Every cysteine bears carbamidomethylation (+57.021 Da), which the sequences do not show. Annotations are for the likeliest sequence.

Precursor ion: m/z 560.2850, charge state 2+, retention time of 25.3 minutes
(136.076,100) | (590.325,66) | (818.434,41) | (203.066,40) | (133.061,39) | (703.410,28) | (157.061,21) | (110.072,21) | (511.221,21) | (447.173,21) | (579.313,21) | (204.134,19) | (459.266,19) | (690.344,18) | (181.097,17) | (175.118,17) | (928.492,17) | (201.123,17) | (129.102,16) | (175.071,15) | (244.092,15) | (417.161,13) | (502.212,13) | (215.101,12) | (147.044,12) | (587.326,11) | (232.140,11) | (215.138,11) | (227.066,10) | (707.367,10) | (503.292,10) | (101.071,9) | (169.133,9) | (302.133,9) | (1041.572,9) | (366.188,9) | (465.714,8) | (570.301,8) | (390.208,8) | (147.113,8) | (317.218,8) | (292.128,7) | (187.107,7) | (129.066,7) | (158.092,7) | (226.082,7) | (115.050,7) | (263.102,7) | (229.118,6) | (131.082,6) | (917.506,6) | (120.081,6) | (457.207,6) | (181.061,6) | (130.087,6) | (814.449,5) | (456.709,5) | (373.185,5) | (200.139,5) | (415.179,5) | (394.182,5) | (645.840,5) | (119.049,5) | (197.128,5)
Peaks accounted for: y(1)-NH3+ at 158.092, a(2)+ at 175.071, y(1)+ at 175.118, b(2)+ at 203.066, b(3)+ at 302.133, y(3)-NH3+ at 373.185, y(3)+ at 390.208, b(4)+ at 417.161, y(4)+ at 503.292, y(5)+ at 590.325, y(6)+ at 703.410, y(7)+ at 818.434, y(8)+ at 917.506
Matches: {"SDVDISINTR": "99%"}
Chemical formula: C45H78N14O19 | Calculated mass: 1118.5568 Da | Matched intensity: 29% | Source protein: C3/C5 convertase (LOC106602980, A0A1S3RH23) | Protein positions: 578-587 | Order taken from the database: S1-D2, N8-T9

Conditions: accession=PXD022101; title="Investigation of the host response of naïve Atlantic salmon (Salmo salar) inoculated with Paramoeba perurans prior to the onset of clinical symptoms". Taxon: Salmo salar. Recorded for this sample: material: blood serum. The proteins were cleaved with trypsin. MS instrument: Q Exactive | fragmentation: HCD.